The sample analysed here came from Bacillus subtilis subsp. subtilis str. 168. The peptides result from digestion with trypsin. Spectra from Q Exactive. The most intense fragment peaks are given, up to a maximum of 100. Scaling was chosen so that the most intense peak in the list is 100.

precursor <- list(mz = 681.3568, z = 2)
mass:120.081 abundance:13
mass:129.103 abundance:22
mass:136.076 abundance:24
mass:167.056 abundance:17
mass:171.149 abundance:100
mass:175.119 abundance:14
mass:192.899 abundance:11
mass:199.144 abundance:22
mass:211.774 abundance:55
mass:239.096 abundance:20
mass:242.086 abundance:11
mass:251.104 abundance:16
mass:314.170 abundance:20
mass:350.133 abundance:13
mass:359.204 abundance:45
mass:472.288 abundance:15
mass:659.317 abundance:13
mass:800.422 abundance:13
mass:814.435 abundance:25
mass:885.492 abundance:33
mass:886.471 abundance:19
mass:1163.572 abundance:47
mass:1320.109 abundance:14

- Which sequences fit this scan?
  #1 VVDYADQVLPSR, secure

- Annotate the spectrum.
  136.076 is Imm-Y | 171.149 is a2+ | 175.119 is y1+ | 199.144 is b2+ | 314.170 is b3+ | 350.133 is internal-DYA | 359.204 is y3+ | 472.288 is y4+ | 814.435 is y7+ | 1163.572 is y10+

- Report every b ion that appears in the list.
  b2 and b3.

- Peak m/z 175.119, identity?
  m/z 175.119 is y1+: the last residue (R), charge 1+.

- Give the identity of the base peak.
  Identity of m/z 171.149: a2+ - the first 2 residues (VV), charge 1+, minus CO.